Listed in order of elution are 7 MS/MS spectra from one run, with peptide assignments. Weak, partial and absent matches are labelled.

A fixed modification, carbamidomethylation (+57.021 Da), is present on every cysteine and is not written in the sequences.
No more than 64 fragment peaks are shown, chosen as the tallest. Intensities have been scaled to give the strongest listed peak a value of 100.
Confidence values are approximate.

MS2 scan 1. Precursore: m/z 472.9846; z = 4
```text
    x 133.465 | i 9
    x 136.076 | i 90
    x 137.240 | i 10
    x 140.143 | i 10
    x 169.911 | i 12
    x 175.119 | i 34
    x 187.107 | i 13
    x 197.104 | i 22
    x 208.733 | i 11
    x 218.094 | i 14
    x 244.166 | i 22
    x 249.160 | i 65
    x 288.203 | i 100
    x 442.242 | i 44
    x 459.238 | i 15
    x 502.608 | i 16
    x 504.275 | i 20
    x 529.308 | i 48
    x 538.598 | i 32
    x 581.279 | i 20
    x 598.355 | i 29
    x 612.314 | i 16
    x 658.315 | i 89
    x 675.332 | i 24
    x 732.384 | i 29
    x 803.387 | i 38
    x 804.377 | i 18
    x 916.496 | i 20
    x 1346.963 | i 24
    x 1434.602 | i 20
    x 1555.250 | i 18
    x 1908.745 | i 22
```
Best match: no peptide assigned

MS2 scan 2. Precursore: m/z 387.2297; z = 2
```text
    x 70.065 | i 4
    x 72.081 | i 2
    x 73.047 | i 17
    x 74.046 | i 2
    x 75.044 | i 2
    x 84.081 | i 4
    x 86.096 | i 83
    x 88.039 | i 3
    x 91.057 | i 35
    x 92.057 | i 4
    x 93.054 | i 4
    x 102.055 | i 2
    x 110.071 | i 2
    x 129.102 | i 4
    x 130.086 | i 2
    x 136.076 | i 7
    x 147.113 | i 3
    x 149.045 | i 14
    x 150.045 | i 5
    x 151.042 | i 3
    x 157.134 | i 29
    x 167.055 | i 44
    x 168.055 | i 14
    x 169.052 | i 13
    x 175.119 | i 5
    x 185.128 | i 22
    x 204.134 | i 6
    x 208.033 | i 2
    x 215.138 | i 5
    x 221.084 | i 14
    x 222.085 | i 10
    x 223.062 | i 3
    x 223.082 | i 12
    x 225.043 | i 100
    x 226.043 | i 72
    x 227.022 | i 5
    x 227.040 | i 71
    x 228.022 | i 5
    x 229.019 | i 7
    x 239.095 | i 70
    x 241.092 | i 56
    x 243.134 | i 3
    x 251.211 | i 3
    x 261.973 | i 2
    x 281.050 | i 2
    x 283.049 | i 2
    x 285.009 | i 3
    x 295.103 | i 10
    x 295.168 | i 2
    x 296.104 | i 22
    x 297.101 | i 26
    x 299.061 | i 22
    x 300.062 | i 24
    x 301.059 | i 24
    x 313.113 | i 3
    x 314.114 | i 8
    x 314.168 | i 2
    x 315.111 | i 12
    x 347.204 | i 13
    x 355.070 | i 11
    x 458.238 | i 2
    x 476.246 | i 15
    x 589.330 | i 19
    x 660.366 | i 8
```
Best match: LALEATR - 70%
Labelled peaks:
```text
    x 70.065 | i 4 | id unknown
    x 72.081 | i 2 | id unknown
    x 73.047 | i 17 | id unknown
    x 74.046 | i 2 | id unknown
    x 75.044 | i 2 | id unknown
    x 84.081 | i 4 | id unknown
    x 86.096 | i 83 | id imm. L/I
    x 88.039 | i 3 | id unknown
    x 91.057 | i 35 | id unknown
    x 92.057 | i 4 | id unknown
    x 93.054 | i 4 | id unknown
    x 102.055 | i 2 | id imm. E
    x 110.071 | i 2 | id unknown
    x 129.102 | i 4 | id unknown
    x 130.086 | i 2 | id unknown
    x 136.076 | i 7 | id unknown
    x 147.113 | i 3 | id unknown
    x 149.045 | i 14 | id unknown
    x 150.045 | i 5 | id unknown
    x 151.042 | i 3 | id unknown
    x 157.134 | i 29 | id a2
    x 167.055 | i 44 | id unknown
    x 168.055 | i 14 | id unknown
    x 169.052 | i 13 | id unknown
    x 175.119 | i 5 | id y1
    x 185.128 | i 22 | id b2
    x 204.134 | i 6 | id unknown
    x 208.033 | i 2 | id unknown
    x 215.138 | i 5 | id unknown
    x 221.084 | i 14 | id unknown
    x 222.085 | i 10 | id unknown
    x 223.062 | i 3 | id unknown
    x 223.082 | i 12 | id unknown
    x 225.043 | i 100 | id unknown
    x 226.043 | i 72 | id unknown
    x 227.022 | i 5 | id unknown
    x 227.040 | i 71 | id unknown
    x 228.022 | i 5 | id unknown
    x 229.019 | i 7 | id unknown
    x 239.095 | i 70 | id unknown
    x 241.092 | i 56 | id unknown
    x 243.134 | i 3 | id unknown
    x 251.211 | i 3 | id unknown
    x 261.973 | i 2 | id unknown
    x 281.050 | i 2 | id unknown
    x 283.049 | i 2 | id unknown
    x 285.009 | i 3 | id unknown
    x 295.103 | i 10 | id unknown
    x 295.168 | i 2 | id y5^2
    x 296.104 | i 22 | id unknown
    x 297.101 | i 26 | id unknown
    x 299.061 | i 22 | id unknown
    x 300.062 | i 24 | id unknown
    x 301.059 | i 24 | id unknown
    x 313.113 | i 3 | id unknown
    x 314.114 | i 8 | id unknown
    x 314.168 | i 2 | id unknown
    x 315.111 | i 12 | id unknown
    x 347.204 | i 13 | id y3
    x 355.070 | i 11 | id unknown
    x 458.238 | i 2 | id y4-H2O
    x 476.246 | i 15 | id y4
    x 589.330 | i 19 | id y5
    x 660.366 | i 8 | id y6
```

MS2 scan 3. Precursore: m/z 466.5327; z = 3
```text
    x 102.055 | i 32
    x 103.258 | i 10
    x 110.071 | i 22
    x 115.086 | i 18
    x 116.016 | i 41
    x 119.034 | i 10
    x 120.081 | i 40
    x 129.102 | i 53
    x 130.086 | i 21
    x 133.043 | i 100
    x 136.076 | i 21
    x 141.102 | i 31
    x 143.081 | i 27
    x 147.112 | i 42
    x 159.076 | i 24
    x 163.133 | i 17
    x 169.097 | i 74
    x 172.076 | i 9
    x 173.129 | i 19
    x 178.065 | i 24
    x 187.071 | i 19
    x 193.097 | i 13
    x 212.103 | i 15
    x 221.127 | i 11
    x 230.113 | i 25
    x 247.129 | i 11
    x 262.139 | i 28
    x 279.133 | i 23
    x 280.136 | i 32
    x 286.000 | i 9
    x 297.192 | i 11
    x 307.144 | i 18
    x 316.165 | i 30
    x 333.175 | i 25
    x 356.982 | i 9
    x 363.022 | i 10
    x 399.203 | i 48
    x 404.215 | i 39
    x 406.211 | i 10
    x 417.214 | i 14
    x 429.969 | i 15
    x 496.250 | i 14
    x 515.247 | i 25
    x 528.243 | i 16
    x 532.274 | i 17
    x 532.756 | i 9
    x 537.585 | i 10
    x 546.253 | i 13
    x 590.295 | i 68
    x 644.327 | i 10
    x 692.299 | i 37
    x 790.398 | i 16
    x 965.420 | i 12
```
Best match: unassigned

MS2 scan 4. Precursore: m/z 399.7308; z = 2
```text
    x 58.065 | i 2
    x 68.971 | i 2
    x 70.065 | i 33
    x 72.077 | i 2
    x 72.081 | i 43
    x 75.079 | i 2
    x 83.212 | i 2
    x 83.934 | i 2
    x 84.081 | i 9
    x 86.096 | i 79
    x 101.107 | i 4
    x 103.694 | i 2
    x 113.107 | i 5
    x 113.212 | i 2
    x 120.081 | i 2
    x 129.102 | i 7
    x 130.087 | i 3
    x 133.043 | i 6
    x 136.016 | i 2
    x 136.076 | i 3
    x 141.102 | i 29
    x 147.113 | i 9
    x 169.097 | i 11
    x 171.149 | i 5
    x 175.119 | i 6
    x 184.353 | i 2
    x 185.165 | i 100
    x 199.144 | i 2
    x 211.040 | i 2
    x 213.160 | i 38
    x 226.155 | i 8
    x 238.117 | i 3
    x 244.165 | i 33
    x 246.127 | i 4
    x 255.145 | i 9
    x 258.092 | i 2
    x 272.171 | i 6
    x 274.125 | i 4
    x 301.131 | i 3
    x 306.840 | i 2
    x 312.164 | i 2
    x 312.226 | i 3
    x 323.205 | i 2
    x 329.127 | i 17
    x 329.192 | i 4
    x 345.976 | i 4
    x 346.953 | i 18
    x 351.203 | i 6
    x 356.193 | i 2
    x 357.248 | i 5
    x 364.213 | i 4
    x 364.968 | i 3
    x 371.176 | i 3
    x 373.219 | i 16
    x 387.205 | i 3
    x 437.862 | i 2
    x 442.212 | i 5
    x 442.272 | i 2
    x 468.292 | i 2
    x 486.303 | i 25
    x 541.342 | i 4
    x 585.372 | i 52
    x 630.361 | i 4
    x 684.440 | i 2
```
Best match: no peptide assigned
Some peaks fit a peptide that may have been co-isolated: LVVITPR (2+, m/z 399.27): 175.119 y1; 213.160 b2; 272.171 y2; 312.226 b3; 373.219 y3; 486.303 y4; 585.372 y5; 684.440 y6

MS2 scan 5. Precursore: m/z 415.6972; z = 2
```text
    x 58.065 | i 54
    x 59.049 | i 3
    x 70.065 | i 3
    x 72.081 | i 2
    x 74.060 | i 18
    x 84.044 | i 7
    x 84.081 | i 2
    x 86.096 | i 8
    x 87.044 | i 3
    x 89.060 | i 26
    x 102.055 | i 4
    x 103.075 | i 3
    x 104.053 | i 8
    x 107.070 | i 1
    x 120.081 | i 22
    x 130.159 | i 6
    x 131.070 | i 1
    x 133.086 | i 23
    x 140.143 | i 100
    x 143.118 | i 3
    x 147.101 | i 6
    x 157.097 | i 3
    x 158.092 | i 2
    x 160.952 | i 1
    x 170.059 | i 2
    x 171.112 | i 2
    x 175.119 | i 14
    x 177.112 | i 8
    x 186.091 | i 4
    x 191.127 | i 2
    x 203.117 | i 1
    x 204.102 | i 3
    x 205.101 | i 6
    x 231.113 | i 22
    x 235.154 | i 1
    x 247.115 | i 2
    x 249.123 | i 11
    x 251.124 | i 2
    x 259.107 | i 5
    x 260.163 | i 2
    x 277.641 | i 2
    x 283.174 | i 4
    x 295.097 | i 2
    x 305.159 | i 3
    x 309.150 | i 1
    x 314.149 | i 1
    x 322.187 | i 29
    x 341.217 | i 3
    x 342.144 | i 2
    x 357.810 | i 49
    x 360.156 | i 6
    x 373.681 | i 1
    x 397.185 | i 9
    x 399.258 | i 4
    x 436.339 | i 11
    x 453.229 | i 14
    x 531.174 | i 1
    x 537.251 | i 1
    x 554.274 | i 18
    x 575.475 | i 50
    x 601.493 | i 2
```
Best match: no reliable match

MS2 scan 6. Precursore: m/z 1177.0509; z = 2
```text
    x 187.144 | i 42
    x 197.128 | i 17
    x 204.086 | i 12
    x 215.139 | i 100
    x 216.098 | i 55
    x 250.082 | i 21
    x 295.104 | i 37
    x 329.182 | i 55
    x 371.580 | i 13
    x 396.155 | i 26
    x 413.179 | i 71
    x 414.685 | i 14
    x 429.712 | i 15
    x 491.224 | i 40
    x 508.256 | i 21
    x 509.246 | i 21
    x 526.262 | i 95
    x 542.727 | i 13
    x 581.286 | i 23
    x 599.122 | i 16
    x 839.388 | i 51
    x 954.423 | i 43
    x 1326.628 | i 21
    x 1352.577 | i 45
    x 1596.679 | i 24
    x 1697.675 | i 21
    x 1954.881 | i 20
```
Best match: unknown

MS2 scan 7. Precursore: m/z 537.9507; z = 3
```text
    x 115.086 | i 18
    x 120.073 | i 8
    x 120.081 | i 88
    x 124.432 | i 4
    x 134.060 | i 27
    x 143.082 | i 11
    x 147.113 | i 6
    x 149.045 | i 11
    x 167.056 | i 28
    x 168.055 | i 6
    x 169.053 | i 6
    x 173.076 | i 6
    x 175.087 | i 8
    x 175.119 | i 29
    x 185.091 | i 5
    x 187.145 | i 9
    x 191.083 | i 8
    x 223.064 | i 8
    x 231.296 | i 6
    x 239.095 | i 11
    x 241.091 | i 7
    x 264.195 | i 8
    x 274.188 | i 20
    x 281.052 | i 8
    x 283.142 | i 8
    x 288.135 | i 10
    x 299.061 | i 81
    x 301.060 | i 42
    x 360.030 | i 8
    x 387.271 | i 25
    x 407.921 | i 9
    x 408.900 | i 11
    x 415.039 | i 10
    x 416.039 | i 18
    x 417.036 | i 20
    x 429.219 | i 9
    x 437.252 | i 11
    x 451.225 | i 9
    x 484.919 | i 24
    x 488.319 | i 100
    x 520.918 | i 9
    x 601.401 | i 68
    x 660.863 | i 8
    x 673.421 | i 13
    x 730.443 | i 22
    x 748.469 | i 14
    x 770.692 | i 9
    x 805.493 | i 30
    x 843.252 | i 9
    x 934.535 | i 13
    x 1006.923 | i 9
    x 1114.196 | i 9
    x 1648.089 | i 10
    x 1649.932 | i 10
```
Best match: AAFSATEEGFLTLVR - 99%
Labelled peaks:
```text
    x 115.086 | i 18 | id a2
    x 120.073 | i 8 | id unknown
    x 120.081 | i 88 | id imm. F
    x 124.432 | i 4 | id unknown
    x 134.060 | i 27 | id unknown
    x 143.082 | i 11 | id b2
    x 147.113 | i 6 | id unknown
    x 149.045 | i 11 | id unknown
    x 167.056 | i 28 | id unknown
    x 168.055 | i 6 | id unknown
    x 169.053 | i 6 | id unknown
    x 173.076 | i 6 | id unknown
    x 175.087 | i 8 | id unknown
    x 175.119 | i 29 | id y1
    x 185.091 | i 5 | id unknown
    x 187.145 | i 9 | id unknown
    x 191.083 | i 8 | id unknown
    x 223.064 | i 8 | id unknown
    x 231.296 | i 6 | id unknown
    x 239.095 | i 11 | id unknown
    x 241.091 | i 7 | id unknown
    x 264.195 | i 8 | id unknown
    x 274.188 | i 20 | id y2
    x 281.052 | i 8 | id unknown
    x 283.142 | i 8 | id unknown
    x 288.135 | i 10 | id unknown
    x 299.061 | i 81 | id unknown
    x 301.060 | i 42 | id unknown
    x 360.030 | i 8 | id unknown
    x 387.271 | i 25 | id y3
    x 407.921 | i 9 | id unknown
    x 408.900 | i 11 | id unknown
    x 415.039 | i 10 | id unknown
    x 416.039 | i 18 | id unknown
    x 417.036 | i 20 | id unknown
    x 429.219 | i 9 | id unknown
    x 437.252 | i 11 | id unknown
    x 451.225 | i 9 | id unknown
    x 484.919 | i 24 | id unknown
    x 488.319 | i 100 | id y4
    x 520.918 | i 9 | id unknown
    x 601.401 | i 68 | id y5
    x 660.863 | i 8 | id unknown
    x 673.421 | i 13 | id unknown
    x 730.443 | i 22 | id unknown
    x 748.469 | i 14 | id y6
    x 770.692 | i 9 | id unknown
    x 805.493 | i 30 | id y7
    x 843.252 | i 9 | id unknown
    x 934.535 | i 13 | id y8
    x 1006.923 | i 9 | id unknown
    x 1114.196 | i 9 | id unknown
    x 1648.089 | i 10 | id unknown
    x 1649.932 | i 10 | id unknown
```

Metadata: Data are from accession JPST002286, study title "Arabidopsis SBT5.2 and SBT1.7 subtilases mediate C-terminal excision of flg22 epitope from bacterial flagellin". Conditions of this sample: organism: Arabidopsis thaliana; strain: Columbia; material: native 2D gel piece of submerged culture medium; genotype: wild type; medium: B5 liquid medium with 1% sucrose; extract: in-gel Lys-C/trypsin digest. enzyme=trypsin. Recorded with HCD fragmentation (instrument: Q Exactive).